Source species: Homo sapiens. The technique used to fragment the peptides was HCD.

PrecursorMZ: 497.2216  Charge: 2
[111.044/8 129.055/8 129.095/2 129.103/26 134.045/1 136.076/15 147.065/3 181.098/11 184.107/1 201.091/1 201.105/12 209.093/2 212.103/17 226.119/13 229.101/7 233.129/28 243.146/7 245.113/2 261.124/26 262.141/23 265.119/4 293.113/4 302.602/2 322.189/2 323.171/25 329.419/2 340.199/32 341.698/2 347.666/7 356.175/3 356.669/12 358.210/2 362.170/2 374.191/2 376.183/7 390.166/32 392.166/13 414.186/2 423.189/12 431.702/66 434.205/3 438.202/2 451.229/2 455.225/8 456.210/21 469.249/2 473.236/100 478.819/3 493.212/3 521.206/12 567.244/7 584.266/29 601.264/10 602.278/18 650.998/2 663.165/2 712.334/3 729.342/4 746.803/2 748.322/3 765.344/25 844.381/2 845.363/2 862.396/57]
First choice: MPYEPNKD
How sure: confident, 99%
Chemical formula: C43H64N10O15S; Calculated mass: 992.4273 Da; Order not shown by the fragments: none
Interpreted peaks: y1 (134.045) | imm. Y (136.076) | internal-PN-CO (184.107) | a2 (201.105) | internal-PN (212.103) | b2 (229.101) | internal-PY-CO (233.129) | internal-NK (243.146) | y2-NH3 (245.113) | internal-PY (261.124) | y2 (262.141) | internal-YE-CO (265.119) | internal-YE (293.113) | internal-PNK (340.199) | y3 (376.183) | internal-PYE (390.166) | b3 (392.166) | y7-NH3(2+) (423.189) | y7(2+) (431.702) | y4-H2O (455.225) | y4-NH3 (456.210) | y4 (473.236) | a4 (493.212) | b4 (521.206) | y5-H2O (584.266) | internal-PYEPN (601.264) | y5 (602.278) | y6-NH3 (748.322) | y6 (765.344) | y7-H2O (844.381) | y7-NH3 (845.363) | y7 (862.396)